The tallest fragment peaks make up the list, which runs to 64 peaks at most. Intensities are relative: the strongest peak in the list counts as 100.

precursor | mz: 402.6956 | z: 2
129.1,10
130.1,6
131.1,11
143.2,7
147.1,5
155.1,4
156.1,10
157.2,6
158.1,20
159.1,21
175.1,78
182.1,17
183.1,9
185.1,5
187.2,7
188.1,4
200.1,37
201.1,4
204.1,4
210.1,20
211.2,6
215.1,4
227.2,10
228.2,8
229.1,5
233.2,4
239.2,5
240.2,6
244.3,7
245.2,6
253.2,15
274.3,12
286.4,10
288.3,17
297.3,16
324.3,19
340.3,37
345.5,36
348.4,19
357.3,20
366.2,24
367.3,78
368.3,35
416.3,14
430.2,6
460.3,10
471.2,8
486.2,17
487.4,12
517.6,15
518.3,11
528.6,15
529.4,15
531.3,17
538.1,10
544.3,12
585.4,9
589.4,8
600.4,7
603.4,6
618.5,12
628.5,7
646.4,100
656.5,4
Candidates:
1. SAS[Formyl]DAGIR, moderate
2. [Formyl]-SASDAGIR, very low
Protein match: SH3 and PX domain-containing protein 2A (SH3PXD2A, Q5TCZ1); Residues: 722-729; Measured neutral mass: 803.377 Da
Peak assignments, taking the likeliest candidate:
175.1  y1 +R
288.3  y2 +I
345.5  y3 +G
416.3  y4 +A
531.3  y5 +D
646.4  y6 +S[Formyl]
159.1  b2 +SA
274.3  b3 +S[Formyl]
460.3  b5 +DA
628.5  y6-18
131.1  a2

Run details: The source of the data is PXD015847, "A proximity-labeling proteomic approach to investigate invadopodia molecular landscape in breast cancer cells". The sample was sourced from Homo sapiens. Sample conditions: strain: MDA-MB-231; material: cells; extract: avidin pulldown of biotinylated proteins. Proteins were digested with trypsin. Acquisition instrument: LTQ Orbitrap Velos. Low-resolution MS/MS; allow 0.5 m/z on fragment masses.